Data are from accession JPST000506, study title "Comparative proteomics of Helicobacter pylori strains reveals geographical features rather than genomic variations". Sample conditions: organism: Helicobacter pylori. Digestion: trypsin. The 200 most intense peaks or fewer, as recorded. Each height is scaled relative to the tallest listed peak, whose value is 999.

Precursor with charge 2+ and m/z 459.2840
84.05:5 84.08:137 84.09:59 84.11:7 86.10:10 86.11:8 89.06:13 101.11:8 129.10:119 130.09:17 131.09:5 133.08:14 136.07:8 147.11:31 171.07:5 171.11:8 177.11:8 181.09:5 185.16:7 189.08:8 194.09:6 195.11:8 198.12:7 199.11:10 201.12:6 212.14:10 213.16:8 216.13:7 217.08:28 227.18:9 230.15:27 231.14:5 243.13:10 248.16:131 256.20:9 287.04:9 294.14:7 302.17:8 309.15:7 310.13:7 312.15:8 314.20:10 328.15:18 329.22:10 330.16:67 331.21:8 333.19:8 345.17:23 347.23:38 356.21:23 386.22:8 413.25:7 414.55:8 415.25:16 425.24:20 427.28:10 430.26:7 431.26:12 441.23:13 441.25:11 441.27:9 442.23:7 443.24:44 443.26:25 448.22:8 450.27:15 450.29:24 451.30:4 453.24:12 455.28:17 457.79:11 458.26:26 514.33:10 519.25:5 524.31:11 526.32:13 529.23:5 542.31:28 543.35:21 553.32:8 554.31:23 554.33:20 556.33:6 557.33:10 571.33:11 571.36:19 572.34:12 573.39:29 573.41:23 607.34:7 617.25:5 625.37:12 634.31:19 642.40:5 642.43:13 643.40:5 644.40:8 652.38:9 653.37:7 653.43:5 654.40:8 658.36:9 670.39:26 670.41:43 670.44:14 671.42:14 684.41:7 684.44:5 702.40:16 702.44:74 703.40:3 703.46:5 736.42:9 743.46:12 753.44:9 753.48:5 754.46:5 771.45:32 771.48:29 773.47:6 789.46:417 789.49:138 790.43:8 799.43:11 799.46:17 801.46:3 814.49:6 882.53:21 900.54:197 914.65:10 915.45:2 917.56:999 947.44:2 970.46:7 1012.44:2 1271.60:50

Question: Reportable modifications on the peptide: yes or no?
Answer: Negative.

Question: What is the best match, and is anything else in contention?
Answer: {"KSEILVTK": "very strong, 99%"}

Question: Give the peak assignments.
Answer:
precursor 917.56
y7 789.46
imm. K-NH3 84.08
y2 248.16
y1-H2O 129.10
y6 702.44
internal-SEI 330.16
internal-SEIL 443.24
b6 670.41
y3 347.23
b7 771.45
y1 147.11
y2-H2O 230.15
y5 573.41
b3 345.17
b5-NH3 554.31
internal-EIL 356.21
a5 543.35
b5 571.36
b3-NH3 328.15
internal-EILV 455.28
y1-NH3 130.09
precursor-H2O++ 450.27
b6 iso1 671.42
b4-NH3 441.23
a7 743.46
b2-NH3 199.11
imm. L/I 86.10
y3-H2O 329.22
b7-H2O 753.44
b6-H2O 652.38
b5-H2O 553.32
internal-SEI-H2O 312.15
b7++ 386.22
b4-NH3 iso1 442.23
b2-H2O 198.12
b6-NH3 653.37
y2-NH3 231.14

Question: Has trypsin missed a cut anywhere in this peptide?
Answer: After K1; 1 in total.

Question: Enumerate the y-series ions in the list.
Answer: y1, y2, y3, y5, y6 and y7.

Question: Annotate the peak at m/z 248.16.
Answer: m/z 248.16 = y2; the last 2 residues (TK), charge 1+.